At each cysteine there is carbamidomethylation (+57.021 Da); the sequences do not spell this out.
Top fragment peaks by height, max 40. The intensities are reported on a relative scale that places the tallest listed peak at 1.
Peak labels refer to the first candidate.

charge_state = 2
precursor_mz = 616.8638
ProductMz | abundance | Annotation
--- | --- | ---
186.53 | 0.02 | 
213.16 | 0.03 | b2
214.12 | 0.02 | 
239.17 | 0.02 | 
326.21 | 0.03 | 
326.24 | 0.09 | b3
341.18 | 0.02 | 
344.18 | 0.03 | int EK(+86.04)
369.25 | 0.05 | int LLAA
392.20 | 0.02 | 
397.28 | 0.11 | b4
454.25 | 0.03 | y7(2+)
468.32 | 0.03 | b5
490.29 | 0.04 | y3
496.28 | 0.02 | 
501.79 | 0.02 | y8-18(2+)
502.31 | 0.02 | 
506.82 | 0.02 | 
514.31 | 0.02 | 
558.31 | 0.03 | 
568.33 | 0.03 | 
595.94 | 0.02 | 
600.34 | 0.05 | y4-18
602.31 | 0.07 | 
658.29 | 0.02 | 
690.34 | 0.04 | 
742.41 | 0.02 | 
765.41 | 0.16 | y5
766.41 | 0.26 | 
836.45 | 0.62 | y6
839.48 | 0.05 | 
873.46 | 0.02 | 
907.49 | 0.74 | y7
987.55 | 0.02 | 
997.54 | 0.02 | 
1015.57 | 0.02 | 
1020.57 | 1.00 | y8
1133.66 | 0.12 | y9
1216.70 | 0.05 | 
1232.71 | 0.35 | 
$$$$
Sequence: VLLAAFQEK(+86.04)K (likely, 75%); or VLLAAFQEKK(+86.04) (unlikely, 10%)
Protein's organism: Mus musculus
Precursor neutral mass: 1231.713 Da

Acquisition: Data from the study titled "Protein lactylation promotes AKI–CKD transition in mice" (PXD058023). Sampled organism(s): Mus musculus. Enzyme used for proteolysis: trypsin. These spectra were measured on timsTOF Pro. These are deconvoluted peaks, so an ion of higher charge, the precursor included, can appear at its 1+ m/z.